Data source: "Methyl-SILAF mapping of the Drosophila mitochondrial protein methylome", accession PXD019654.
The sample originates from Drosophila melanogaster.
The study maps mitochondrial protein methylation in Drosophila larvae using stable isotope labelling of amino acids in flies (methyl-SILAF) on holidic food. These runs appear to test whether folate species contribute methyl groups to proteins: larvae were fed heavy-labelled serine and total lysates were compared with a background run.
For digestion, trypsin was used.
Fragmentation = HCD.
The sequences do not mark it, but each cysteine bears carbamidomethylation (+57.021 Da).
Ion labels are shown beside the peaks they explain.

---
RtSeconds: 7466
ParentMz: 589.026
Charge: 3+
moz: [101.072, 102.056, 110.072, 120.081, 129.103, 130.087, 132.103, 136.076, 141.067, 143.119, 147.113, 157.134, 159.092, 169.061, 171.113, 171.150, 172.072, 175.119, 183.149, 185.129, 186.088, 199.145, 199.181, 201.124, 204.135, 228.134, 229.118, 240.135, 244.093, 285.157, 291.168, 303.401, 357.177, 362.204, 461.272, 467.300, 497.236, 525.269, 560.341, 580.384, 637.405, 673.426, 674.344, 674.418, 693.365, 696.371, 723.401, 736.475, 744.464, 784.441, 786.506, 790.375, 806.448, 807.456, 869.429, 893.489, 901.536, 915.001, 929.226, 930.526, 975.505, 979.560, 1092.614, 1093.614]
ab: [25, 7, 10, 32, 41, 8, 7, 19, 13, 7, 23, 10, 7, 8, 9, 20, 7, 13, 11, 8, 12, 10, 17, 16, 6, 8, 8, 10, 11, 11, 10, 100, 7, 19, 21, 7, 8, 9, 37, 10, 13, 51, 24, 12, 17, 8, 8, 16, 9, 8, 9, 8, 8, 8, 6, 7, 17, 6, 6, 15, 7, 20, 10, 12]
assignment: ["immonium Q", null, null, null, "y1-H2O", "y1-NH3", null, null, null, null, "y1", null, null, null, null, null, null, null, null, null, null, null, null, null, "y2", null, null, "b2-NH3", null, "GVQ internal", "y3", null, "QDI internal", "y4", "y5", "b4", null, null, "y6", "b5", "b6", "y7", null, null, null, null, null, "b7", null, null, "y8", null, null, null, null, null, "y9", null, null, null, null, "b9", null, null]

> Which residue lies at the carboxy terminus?
Residue: lysine (K).

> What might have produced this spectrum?
KQPIIGVQDIIVVASGK 99%

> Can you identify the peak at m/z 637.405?
m/z 637.405, ion b6, the first 6 residues (KQPIIG), charge 1+.

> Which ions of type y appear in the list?
y1, y2, y3, y4, y5, y6, y7, y8 and y9.